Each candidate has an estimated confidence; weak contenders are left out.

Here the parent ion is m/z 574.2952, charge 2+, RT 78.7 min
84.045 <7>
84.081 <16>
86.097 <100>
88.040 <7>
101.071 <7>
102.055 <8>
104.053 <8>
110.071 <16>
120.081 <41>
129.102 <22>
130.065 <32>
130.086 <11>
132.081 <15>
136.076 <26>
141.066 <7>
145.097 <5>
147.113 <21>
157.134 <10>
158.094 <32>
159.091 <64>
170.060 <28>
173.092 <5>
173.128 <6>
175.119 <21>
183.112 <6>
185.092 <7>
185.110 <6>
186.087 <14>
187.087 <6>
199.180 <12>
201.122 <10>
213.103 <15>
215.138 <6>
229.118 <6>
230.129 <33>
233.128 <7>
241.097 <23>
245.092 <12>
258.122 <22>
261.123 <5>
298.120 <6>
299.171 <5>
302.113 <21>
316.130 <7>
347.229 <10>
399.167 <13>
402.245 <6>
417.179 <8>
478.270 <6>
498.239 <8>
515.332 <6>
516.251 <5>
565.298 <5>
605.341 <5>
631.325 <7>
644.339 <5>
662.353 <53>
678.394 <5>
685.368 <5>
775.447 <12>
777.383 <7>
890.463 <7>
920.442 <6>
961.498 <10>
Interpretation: WALDPSMTVK, firm
Mods: none
Formula: C52H82N12O15S
Calculated mass: 1146.5743 Da
Explained intensity: 47%
Bonds covered: 8 of 9
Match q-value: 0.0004
Observed mass: 1146.576 Da
Annotation: K-NH3 immonium = 84.081 | L/I immonium = 86.097 | D immonium = 88.040 | M immonium = 104.053 | y1-H2O = 129.102 | y1-NH3 = 130.086 | y1 = 147.113 | W immonium = 159.091 | a2 = 230.129 | b2 = 258.122 | internal PSM-H2O = 298.120 | internal PSM = 316.130 | y3 = 347.229 | internal PSMT = 417.179 | y4 = 478.270 | internal PSMTV = 516.251 | y5 = 565.298 | y6-H2O = 644.339 | y6 = 662.353 | y7 = 777.383 | y8 = 890.463 | y9 = 961.498

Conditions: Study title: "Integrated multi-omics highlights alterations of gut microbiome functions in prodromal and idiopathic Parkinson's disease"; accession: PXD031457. Sample conditions: organism: human gut metagenome; material: feces. The protein sample was treated with trypsin for digestion. The experiment used Q Exactive HF as its mass spectrometer.